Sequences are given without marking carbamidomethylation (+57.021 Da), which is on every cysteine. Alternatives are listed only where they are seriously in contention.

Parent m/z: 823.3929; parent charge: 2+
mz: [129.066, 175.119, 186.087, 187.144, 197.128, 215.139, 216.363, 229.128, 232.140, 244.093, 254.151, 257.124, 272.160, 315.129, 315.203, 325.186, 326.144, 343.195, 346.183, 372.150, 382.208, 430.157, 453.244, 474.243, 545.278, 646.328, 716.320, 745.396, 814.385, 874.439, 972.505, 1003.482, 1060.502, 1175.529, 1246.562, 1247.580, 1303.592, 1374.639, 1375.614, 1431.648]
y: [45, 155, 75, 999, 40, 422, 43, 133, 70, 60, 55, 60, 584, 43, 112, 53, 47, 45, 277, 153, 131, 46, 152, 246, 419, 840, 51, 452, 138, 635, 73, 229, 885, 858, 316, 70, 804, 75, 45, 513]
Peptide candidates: {"TLGAGADGEEVTAQNGR": "99%"}
Theoretical neutral mass: 1644.7703 Da | Matched intensity: 93% | Bonds covered: 15 of 16 | Organism: Frankia alni | Residues the ladder does not order: T1-L2
Labelled peaks:
| m/z | ion |
|---|---|
| 129.066 | internal GA |
| 175.119 | y1 |
| 186.087 | internal GAG |
| 187.144 | a2 |
| 197.128 | b2-H2O |
| 215.139 | b2 |
| 232.140 | y2 |
| 244.093 | internal GAD |
| 254.151 | b3-H2O |
| 257.124 | internal GAGA |
| 272.160 | b3 |
| 315.129 | internal AGAD |
| 315.203 | a4 |
| 325.186 | b4-H2O |
| 343.195 | b4 |
| 346.183 | y3 |
| 382.208 | b5-H2O |
| 453.244 | b6-H2O |
| 474.243 | y4 |
| 545.278 | y5 |
| 646.328 | y6 |
| 745.396 | y7 |
| 814.385 | p-H2O 2+ |
| 874.439 | y8 |
| 1003.482 | y9 |
| 1060.502 | y10 |
| 1175.529 | y11 |
| 1246.562 | y12 |
| 1303.592 | y13 |
| 1431.648 | y15 |

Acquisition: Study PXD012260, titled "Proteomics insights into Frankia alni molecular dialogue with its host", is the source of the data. Material from Frankia alni ACN14a was analysed. Recorded for this sample: strain: ACN14a. The protease here was trypsin. The experiment used Q Exactive as its mass spectrometer.